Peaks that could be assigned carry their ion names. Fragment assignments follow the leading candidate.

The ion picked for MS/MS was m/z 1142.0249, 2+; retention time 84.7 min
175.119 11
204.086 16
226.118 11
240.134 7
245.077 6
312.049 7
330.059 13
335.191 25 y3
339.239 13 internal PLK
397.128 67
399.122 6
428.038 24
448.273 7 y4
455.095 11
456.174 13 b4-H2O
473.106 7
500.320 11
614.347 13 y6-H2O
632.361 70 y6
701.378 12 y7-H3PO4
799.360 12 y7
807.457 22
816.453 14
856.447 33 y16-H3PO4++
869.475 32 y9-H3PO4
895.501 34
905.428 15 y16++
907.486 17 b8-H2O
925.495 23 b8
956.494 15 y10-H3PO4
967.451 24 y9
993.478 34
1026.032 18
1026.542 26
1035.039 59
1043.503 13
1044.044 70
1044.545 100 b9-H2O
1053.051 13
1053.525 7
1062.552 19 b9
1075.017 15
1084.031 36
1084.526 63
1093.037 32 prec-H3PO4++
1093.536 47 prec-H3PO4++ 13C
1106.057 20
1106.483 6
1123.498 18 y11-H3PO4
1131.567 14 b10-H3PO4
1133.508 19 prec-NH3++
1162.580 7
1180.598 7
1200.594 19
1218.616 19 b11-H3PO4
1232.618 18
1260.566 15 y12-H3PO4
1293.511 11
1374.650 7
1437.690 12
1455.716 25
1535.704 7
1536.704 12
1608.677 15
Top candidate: ETQDPLKLHS[Phospho]SPAS[Phospho]PSLTSK 45% / ETQDPLKLHSS[Phospho]PAS[Phospho]PSLTSK 45%
Too few site-determining ions to place the modification firmly.
Neutral mass: 2282.035 Da

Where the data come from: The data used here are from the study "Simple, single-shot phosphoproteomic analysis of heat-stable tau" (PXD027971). Species listed for the study: Macaca mulatta and Rattus norvegicus. Conditions of this sample: material: dorsolateral prefrontal cortex; time: 25.3 years of age; age group: aged; extract: heat-stable fraction, TiO2 phosphopeptide enrichment. Digestion protease: trypsin. What were the spectra measured on? Q Exactive.